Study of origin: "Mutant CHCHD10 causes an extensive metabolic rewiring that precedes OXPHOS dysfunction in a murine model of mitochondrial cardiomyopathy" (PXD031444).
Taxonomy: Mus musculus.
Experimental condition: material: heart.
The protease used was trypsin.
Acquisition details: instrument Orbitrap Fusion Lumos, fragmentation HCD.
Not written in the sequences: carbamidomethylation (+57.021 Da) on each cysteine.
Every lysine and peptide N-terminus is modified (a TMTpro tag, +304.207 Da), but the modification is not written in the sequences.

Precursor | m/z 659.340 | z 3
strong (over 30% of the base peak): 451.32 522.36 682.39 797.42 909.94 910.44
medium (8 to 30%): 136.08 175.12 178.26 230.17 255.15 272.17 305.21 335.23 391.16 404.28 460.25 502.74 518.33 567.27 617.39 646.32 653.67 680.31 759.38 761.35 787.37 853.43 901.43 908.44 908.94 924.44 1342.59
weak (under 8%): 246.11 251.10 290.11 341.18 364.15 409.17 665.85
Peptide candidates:
1. VNVPEESRN[+0.9840]GETSPR (confidence 99%)
Theoretical neutral mass: 1974.9931 Da | Bonds covered: 10 of 14 | Protein's organism: Mus musculus
Peak assignments: 175.12 [y(1)+]; 255.15 [y(2)-NH3+]; 272.17 [y(2)+]; 305.21 [cleaved tag]; 404.28 [b(1)+]; 460.25 [y(4)+]; 502.74 [y(9)++]; 518.33 [b(2)+]; 567.27 [y(10)++]; 617.39 [b(3)+]; 646.32 [y(6)+]; 653.67 [p-NH3+++]; 665.85 [b(9)++]; 680.31 [y(12)++]; 761.35 [y(7)+]; 1342.59 [y(12)-NH3+]